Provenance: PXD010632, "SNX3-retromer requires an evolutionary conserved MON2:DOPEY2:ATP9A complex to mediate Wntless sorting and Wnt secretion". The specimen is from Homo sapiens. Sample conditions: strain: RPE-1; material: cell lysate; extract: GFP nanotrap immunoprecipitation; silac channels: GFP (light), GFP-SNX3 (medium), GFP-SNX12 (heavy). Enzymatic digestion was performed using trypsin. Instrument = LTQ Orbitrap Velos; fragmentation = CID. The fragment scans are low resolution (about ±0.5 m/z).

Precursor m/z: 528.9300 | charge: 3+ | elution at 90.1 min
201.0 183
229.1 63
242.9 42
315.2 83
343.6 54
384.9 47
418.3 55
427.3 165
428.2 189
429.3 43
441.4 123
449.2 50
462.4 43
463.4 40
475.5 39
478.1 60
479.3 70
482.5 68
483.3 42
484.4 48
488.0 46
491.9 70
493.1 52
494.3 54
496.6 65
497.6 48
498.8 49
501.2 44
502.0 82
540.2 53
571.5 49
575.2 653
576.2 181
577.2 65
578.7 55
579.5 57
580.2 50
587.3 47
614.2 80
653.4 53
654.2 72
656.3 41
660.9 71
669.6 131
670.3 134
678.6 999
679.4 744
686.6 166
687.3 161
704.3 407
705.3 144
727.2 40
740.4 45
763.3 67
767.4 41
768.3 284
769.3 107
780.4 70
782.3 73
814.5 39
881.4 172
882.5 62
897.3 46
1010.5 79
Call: DIER[Label:13C(6)15N(4)]EDIEFIC[Carbamidomethyl]K[Label:13C(6)15N(2)] (0.99)
Calculated monoisotopic mass: 1583.7620 Da | Error: +3.9 ppm | Share of listed intensity explained: 53% | Species: Homo sapiens | Residues whose order the peaks leave open: D1-I2, E3-E5, C11-K12
Interpreted peaks: a2 201.0, b2 229.1, y2 315.2, b6^2+ 384.9, y3 428.2, y3 13C 429.3, b7^2+ 441.4, y4 575.2, y4 13C 576.2, b5 653.4, y10^2+ 678.6, y5-17 687.3, y5 704.3, y5 13C 705.3, b6 768.3, b6 13C 769.3, b7 881.4, b7 13C 882.5, b8 1010.5